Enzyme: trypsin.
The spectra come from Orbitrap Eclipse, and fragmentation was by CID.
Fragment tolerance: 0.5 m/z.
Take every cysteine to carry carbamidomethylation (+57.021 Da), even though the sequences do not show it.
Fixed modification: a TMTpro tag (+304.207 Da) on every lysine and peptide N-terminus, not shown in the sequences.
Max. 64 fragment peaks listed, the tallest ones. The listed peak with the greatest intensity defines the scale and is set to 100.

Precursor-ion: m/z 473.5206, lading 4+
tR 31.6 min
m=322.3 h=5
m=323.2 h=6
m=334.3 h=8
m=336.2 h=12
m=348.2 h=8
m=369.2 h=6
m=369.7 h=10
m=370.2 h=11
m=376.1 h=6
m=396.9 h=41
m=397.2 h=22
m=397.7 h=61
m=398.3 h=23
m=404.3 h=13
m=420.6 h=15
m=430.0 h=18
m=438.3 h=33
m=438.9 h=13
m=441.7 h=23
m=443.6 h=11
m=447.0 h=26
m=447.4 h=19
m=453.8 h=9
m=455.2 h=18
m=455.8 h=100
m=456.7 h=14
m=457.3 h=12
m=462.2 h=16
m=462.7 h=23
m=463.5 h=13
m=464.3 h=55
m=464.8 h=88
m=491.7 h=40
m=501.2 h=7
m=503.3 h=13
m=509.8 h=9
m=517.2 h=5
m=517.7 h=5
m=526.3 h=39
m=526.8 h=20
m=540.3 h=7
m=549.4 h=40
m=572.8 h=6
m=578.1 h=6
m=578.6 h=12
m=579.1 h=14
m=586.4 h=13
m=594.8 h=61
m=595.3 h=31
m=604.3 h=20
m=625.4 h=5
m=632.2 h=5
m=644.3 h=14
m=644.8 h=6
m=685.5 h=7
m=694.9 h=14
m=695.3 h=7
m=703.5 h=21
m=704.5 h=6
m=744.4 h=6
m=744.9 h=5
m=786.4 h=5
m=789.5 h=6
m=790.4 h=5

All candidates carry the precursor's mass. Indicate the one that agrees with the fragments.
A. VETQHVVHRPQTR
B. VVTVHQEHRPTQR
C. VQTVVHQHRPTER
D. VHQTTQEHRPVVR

Option B. Looking at matched b and y ions, we get 9 for A, 19 for B, 9 for C and 5 for D.

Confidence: 0.99
Peak identities: y4+ = 501.2; y6++ +HR = 397.7; y7++ +E = 462.2; y8++ +Q = 526.3; y9++ +H = 594.8; y9+++ = 396.9; y10++ +V = 644.3; y11++ +T = 694.9; b2+ +VV = 503.3; b3+ +T = 604.3; b4+ +V = 703.5; b7++ +HQE = 549.4; b4-H2O+ = 685.5; y3+ or b1+ = 404.3; b4+ 13C = 704.5